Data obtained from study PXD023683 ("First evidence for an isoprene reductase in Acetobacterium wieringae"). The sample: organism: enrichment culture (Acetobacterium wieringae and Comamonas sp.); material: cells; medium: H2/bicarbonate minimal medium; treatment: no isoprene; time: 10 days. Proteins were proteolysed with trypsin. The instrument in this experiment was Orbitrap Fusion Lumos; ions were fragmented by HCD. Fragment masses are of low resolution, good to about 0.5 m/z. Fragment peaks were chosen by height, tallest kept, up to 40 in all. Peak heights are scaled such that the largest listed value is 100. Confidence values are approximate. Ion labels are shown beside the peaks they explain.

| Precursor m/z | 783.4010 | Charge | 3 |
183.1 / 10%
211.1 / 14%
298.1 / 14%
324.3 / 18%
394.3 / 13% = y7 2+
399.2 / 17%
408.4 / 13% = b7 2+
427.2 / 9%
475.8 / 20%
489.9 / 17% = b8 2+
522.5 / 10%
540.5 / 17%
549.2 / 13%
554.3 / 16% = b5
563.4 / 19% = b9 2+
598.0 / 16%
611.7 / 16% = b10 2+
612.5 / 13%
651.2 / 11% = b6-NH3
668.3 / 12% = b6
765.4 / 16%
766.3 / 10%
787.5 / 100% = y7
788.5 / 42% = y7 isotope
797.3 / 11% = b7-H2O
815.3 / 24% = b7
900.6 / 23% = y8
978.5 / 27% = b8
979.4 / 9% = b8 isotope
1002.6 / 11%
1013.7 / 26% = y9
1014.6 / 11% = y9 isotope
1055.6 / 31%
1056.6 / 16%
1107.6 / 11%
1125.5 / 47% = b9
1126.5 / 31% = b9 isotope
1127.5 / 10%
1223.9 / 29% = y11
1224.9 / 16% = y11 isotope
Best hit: ETGHENM[Oxidation]YFPLLIPESLLTK [very likely, 90%]
Chemical formula: C107H166N24O33S
Explained intensity: 65%
Bonds covered: 9 of 19
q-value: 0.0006
Observed mass: 2347.181 Da
Stretches of unproven order: E1-E5, P14-K20